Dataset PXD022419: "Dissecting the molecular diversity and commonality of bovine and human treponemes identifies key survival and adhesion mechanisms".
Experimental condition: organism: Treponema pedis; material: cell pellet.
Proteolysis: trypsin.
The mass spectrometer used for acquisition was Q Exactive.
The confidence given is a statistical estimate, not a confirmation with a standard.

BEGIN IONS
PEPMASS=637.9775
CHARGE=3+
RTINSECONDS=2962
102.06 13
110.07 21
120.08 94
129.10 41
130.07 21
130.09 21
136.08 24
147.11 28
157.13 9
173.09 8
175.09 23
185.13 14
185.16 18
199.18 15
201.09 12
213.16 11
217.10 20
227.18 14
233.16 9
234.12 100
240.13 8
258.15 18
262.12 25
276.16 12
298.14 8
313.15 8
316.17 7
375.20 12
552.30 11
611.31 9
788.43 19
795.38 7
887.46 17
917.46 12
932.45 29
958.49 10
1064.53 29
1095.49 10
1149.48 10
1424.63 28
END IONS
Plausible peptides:
1) NFILAEEYHQDYLEK: very high, 99%
Elemental formula: C88H126N20O28
Share of listed intensity explained: 73%
Backbone bonds with an ion: 9 of 14
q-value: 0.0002
Protein match: Multifunctional fusion protein (msrA, S6A8Z8)
Location: 174-188
Annotation:
* 234.12 = a2
* 120.08 = imm F
* 129.10 = y1-18
* 932.45 = y7
* 147.11 = y1
* 1424.63 = y11
* 262.12 = b2
* 136.08 = imm Y
* 110.07 = imm H
* 130.07 = y2-17^2
* 130.09 = y1-17
* 258.15 = y2-18
* 199.18 = internal-IL-28
* 227.18 = internal-IL
* 185.13 = internal-LA
* 102.06 = imm E
* 201.09 = internal-AE
* 375.20 = b3
* 276.16 = y2
* 552.30 = y4
* 1095.49 = y8
* 157.13 = internal-LA-28
* 173.09 = internal-AE-28
* 795.38 = y6